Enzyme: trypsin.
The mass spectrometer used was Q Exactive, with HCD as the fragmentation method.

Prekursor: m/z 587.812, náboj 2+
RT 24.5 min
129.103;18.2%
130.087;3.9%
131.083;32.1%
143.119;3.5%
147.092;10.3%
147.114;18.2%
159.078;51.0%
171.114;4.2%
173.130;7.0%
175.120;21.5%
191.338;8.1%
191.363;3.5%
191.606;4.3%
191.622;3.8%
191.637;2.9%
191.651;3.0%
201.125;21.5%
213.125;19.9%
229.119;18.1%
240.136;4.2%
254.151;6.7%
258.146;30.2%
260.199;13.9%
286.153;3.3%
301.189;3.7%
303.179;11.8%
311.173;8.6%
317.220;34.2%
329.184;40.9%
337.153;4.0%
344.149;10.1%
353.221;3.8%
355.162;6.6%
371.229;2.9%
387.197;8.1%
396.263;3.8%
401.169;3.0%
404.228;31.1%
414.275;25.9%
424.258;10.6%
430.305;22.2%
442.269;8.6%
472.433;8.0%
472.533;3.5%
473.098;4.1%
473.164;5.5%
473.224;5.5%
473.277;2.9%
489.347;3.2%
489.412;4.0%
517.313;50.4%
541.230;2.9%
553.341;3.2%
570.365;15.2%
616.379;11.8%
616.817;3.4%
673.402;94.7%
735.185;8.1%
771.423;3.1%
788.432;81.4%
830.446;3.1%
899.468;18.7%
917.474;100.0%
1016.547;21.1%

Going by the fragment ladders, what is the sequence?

Precursor record: m/z 587.812 | charge 2+ | neutral mass 1173.609 Da.

y ladder, starting at 19.018 for water plus a proton, read from the C-terminus:
y1 175.120: +156.102 = R
y2 303.179: +128.059 = Q
y3 404.228: +101.049 = T
y4 517.313: +113.085 = L/I
y5 616.379: +99.066 = V
y6 673.402: +57.023 = G
y7 788.432: +115.030 = D
y8 917.474: +129.042 = E
y9 1016.547: +99.073 = V
Subtracting the last y ion from MH+: 158.07 = maybe A + S, or G + T; order not shown

b fragments, read from the N-terminus, starting with one proton (1.007):
b2 159.078: +158.071 = maybe A + S, or G + T; order not shown
b3 258.146: +99.068 = V

Putting the steps together: [158.071]VEDGVLTQR. This is not a full sequence. Each L may be isoleucine.

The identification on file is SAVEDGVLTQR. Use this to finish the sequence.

158.071: SA, 158.069 by calculation
The peptide's calculated mass is 1173.599 Da.

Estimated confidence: confident, 99%
Ions assigned: 131.083 = a2; 143.119 = int AV-CO; 159.078 = b2; 171.114 = int AV; 175.120 = y1; 201.125 = int VE-CO; 229.119 = int VE; 240.136 = b3-H2O; 258.146 = b3; 286.153 = y2-NH3; 303.179 = y2; 344.149 = int VED; 371.229 = int GVLT; 387.197 = y3-NH3; 401.169 = int VEDG; 404.228 = y3; 442.269 = int VLTQ; 517.313 = y4; 541.230 = b6-H2O; 616.379 = y5; 673.402 = y6; 788.432 = y7; 899.468 = y8-H2O; 917.474 = y8; 1016.547 = y9